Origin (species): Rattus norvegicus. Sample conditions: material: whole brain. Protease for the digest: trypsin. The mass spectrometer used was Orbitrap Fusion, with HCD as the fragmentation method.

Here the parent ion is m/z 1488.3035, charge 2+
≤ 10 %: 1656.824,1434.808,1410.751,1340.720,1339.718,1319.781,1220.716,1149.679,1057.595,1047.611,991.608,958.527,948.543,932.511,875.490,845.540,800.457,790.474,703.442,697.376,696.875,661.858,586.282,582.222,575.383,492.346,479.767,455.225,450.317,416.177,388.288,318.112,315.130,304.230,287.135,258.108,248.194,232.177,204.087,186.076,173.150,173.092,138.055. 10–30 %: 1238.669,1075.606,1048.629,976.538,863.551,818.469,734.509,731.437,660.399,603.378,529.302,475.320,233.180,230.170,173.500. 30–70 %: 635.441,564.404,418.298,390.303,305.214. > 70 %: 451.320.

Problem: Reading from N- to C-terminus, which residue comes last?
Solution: K (lysine).

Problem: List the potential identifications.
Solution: (+304.21)-IGQGASGTVYTAMDVATGQEVAIK(+304.21), 99%

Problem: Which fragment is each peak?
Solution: y1 (451.320), b1 (418.298), y3 (635.441), y2 (564.404), tag ion (305.214), a1 (390.303), b5 (731.437), b3 (603.378), b8 (976.538), b9 (1075.606), y4 (734.509), b4 (660.399), b6 (818.469), b2 (475.320), y7 (1048.629), y5 (863.551), b10 (1238.669), a3 (575.383), a5 (703.442), y8 (1149.679), b7 (875.490), b9-H2O (1057.595), b8-H2O (958.527), a8 (948.543), b11 iso1 (1340.720), y9 (1220.716), a9 (1047.611), b11 (1339.718), int. TGQE (416.177), y5-H2O (845.540), y6 (991.608), y10 (1319.781), int. TGQ (287.135), b14 (1656.824), b12 (1410.751), int. AMD (318.112), a6 (790.474), y11 (1434.808), int. GQE (315.130), b6-H2O (800.457), int. QE (258.108), int. TA (173.092)

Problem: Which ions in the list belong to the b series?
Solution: b1, b2, b3, b4, b5, b6, b7, b8, b9, b10, b11, b12 and b14.

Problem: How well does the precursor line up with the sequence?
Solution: The calculated m/z equals 1488.3038; accordingly, the error equals -0.2 ppm.